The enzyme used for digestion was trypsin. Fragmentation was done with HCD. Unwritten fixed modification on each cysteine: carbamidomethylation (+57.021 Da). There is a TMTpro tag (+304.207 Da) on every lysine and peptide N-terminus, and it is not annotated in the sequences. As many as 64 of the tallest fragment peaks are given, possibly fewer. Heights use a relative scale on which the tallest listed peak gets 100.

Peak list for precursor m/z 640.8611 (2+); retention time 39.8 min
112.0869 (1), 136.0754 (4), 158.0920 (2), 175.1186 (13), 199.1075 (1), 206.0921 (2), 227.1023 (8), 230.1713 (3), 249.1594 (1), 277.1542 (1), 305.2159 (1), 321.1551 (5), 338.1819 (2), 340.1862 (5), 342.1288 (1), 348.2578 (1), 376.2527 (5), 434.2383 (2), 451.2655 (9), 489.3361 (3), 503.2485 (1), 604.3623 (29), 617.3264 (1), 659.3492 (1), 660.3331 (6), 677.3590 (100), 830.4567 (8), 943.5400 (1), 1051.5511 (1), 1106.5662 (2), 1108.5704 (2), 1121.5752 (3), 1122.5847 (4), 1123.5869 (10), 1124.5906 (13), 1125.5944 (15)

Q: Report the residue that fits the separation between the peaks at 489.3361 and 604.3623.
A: Observed 115.0262, residue mass 115.0269, matched to aspartate (D).

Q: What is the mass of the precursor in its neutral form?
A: 1279.708 Da, which is the difference m/z − 1.00728 multiplied by 2.

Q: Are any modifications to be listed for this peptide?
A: No, there is none to report.

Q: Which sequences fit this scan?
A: ALDPEIYR, probability 0.99

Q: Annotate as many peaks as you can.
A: y5 677.3590, b3 604.3623, y1 175.1186, y3 451.2655, int PE 227.1023, b5 830.4567, y5-NH3 660.3331, int PEI 340.1862, y2-NH3 321.1551, b1 376.2527, Y immonium 136.0754, b2 489.3361, y1-NH3 158.0920, y2 338.1819, y3-NH3 434.2383, int PE-CO 199.1075, whole tag 305.2159, a1 348.2578, b6 943.5400, int PEIY 503.2485, y5-H2O 659.3492, int DPE 342.1288, R-NH3 immonium 112.0869, int IY 277.1542, int IY-CO 249.1594